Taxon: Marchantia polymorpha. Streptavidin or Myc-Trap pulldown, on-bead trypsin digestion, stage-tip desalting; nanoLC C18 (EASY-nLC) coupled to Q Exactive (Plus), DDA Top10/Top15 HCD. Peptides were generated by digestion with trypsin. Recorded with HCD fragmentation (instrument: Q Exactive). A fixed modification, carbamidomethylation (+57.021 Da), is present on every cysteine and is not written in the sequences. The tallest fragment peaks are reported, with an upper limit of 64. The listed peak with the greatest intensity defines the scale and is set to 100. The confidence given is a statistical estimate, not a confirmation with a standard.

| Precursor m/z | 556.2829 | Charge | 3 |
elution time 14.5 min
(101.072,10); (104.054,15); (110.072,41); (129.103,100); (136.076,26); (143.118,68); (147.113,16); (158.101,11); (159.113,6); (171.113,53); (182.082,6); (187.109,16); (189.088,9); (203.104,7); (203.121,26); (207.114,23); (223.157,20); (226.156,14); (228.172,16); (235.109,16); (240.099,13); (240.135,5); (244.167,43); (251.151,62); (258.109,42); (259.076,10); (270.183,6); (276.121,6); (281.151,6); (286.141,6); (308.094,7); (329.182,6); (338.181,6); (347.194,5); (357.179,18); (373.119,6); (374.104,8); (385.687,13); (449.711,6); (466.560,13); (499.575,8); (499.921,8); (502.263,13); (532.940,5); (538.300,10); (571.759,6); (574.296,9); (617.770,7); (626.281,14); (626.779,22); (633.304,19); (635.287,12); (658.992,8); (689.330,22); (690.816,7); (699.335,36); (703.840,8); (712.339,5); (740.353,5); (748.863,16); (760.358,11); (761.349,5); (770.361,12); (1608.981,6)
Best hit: AVVKQENGAHMNGSPK
Match probability: 99%
Formula: C69H115N23O23S; Explained intensity: 60%; Bond coverage: 9 of 15; From protein: Anamorsin homolog (Mp_5g14280, A0AAF6BI97); Organism: Marchantia polymorpha; Neutral mass: 1665.827 Da
Assignments: 129.103 is y1-H2O, 143.118 is a2, 171.113 is b2, 244.167 is y2, 258.109 is internal QE, 110.072 is imm H, 699.335 is y13 2+, 626.779 is y12-NH3 2+, 633.304 is y6, 228.172 is internal VK, 748.863 is y14 2+, 147.113 is y1, 104.054 is imm M, 626.281 is y12-H2O 2+, 226.156 is y2-H2O, 466.560 is y13 3+, 240.099 is internal QE-H2O, 385.687 is y7 2+, 502.263 is y5, 635.287 is y12 2+, 770.361 is y7, 101.072 is imm Q, 574.296 is b11-H2O 2+, 690.816 is y13-NH3 2+, 270.183 is b3, 449.711 is y9 2+, 740.353 is y14-NH3 2+, 712.339 is b14 2+